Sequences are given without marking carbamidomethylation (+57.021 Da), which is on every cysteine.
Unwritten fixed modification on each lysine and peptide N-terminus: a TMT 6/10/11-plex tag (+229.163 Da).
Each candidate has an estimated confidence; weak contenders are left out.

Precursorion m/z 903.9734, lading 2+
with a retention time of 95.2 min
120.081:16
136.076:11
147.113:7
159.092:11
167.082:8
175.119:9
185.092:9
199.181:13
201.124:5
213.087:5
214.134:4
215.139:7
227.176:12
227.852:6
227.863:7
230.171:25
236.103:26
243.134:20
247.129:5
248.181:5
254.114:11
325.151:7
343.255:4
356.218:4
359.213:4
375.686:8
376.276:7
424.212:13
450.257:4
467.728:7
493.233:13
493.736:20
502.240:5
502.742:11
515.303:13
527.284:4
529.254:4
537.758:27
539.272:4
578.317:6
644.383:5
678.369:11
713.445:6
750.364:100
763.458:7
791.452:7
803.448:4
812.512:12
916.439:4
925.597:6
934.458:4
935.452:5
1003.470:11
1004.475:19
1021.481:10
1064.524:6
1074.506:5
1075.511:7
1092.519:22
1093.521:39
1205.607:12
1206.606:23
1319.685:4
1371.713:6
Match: GYQGDPSSALLELLD
Certainty: 99%
Formula: C77[13C]4H128N17[15N]O28; Monoisotopic mass: 1805.9250 Da; Error: +4.0 ppm; Backbone bonds with an ion: 8 of 14; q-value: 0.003; Protein: Lon protease homolog, mitochondrial (Lon, Q7KUT2); Organism: Drosophila melanogaster; Measured neutral mass: 1805.932 Da; Peptide ends: one end was not made by the enzyme
Ion assignments:
y2: 247.129
b2: 450.257
b3: 578.317
b5: 750.364
b7: 934.458
b8: 1021.481
b9: 1092.519
b10: 1205.607
b7-18: 916.439
b8-18: 1003.470
b9-18: 1074.506
a9: 1064.524
int. LLE: 356.218
imm Y: 136.076
cleaved tag: 230.171

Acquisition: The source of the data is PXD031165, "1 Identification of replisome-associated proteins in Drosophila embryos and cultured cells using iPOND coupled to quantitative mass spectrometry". The sample is from Drosophila melanogaster. The sample: extract: iPOND streptavidin pull-down of EdU-labelled nascent chromatin; multiplexed conditions: EdU pulse and thymidine chase replicates. Protease: trypsin. Method used for fragmentation: HCD.